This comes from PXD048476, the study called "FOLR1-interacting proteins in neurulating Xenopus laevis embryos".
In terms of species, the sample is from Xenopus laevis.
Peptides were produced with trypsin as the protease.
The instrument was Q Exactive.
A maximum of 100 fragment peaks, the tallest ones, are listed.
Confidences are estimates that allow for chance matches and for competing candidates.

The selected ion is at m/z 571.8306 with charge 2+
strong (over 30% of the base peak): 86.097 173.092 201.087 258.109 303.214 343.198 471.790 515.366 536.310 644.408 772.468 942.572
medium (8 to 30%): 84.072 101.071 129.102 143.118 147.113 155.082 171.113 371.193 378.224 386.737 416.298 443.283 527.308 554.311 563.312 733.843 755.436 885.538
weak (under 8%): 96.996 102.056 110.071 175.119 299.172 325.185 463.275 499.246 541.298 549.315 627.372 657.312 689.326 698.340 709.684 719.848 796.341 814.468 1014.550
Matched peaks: 147.113 y1 +K, 303.214 y2 +R, 416.298 y3 +I, 515.366 y4 +V, 644.408 y5 +E, 772.468 y6 +Q, 386.737 y6^2, 443.283 y7^2 +L, 942.572 y8 +G, 471.790 y8^2, 536.310 y9^2 +E, 201.087 b2 +AE, 258.109 b3 +G, 371.193 b4 +L, 499.246 b5 +Q, 129.102 y1-18, 755.436 y6-17, 378.224 y6-17^2, 463.275 y8-17^2, 527.308 y9-18^2, 173.092 a2, 343.198 a4, 563.312 parent-17^2, 143.118 GL-28 internal, 171.113 GL internal, 299.172 GLQ internal, 86.097 immonium L/I, 101.071 immonium Q, 102.056 immonium E
Peptide: AEGLQEVIRK
Match probability: 0.99
Not ruled out: -
PTMs: none
Formula: C49H87N15O16
Mass error: +1.0 ppm
Residues whose order the peaks leave open: none